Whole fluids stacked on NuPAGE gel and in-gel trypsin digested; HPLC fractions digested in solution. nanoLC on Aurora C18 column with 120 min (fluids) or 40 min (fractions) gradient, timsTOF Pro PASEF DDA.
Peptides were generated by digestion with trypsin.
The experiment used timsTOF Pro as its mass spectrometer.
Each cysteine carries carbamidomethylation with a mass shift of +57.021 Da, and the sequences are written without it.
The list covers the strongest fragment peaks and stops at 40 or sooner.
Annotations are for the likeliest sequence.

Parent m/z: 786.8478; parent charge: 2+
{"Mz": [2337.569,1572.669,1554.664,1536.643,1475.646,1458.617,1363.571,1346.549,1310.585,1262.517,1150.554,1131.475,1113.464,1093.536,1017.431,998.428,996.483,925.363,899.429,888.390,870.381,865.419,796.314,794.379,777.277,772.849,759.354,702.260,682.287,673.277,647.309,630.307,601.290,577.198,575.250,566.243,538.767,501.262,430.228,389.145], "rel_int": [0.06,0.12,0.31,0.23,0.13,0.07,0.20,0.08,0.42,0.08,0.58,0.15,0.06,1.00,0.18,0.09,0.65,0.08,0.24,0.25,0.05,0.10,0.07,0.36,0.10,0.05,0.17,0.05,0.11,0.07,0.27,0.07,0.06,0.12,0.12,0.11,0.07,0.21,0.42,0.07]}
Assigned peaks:
575.250 y5
899.429 y8 +PQV
996.483 y9 +P
1093.536 y10 +P
1150.554 y11 +G
1310.585 y12 +C
998.428 b9
1572.669 prec
Call: DFCGPPPQVNNGDR
Certainty: probable
Mods: only the fixed ones
Chemical formula: C65H97N21O23S
Calculated monoisotopic mass: 1571.6787 Da
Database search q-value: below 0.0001
Precursor neutral mass: 1571.681 Da
Residues the ladder does not order: D1-F2, P7-V9, N10-R14